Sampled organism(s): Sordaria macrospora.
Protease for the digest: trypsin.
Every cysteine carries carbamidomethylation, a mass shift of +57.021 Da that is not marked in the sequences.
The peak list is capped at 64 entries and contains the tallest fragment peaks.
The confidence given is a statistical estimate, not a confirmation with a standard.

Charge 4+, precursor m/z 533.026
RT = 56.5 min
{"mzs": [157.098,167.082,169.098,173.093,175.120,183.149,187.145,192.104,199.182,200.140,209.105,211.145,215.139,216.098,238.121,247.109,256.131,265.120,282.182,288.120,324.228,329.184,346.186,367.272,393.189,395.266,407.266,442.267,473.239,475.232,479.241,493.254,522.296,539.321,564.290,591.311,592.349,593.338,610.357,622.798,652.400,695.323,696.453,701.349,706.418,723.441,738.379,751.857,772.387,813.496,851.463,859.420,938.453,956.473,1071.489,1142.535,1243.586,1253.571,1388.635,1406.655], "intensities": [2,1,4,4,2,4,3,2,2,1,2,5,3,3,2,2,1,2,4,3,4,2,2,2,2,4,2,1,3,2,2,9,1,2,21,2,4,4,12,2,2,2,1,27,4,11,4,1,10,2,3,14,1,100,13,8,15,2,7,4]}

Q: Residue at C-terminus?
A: R (arginine).

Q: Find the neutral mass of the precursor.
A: The neutral mass is 2128.075 Da, from (m/z − 1.00728) × 4.

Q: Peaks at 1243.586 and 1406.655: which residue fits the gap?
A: gap=163.069; residue=tyrosine (Y); residue mass=163.063

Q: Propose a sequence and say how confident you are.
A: APLITNIYTADPSAHAFNGR (99%)

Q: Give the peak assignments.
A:
956.47	y9
701.35	y6
564.29	y5
1243.59	y12
859.42	y8
610.36	b6
723.44	b7
772.39	y7
493.25	y4
1142.54	y11
1388.64	y13-H2O
211.15	internal PL
183.15	internal PL-CO
1406.66	y13
173.09	internal TA
706.42	b7-NH3
169.10	b2
324.23	internal PLI
282.18	b3
395.27	b4
592.35	b6-H2O
288.12	internal TAD
216.10	internal TN
215.14	internal IT
187.15	internal IT-CO
329.18	internal ITN
367.27	a4
238.12	internal PSA-H2O
265.12	internal YT
539.32	internal PLITN
652.40	internal PLITNI
346.19	y3
209.11	internal AH
393.19	internal PSAH
247.11	internal YT-H2O
175.12	y1
442.27	internal LITN
751.86	y14-NH3++
256.13	internal PSA

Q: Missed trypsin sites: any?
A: Missed sites: 0.

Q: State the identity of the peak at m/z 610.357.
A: m/z 610.357 corresponds to b6, i.e. the first 6 residues (APLITN), charge 1+.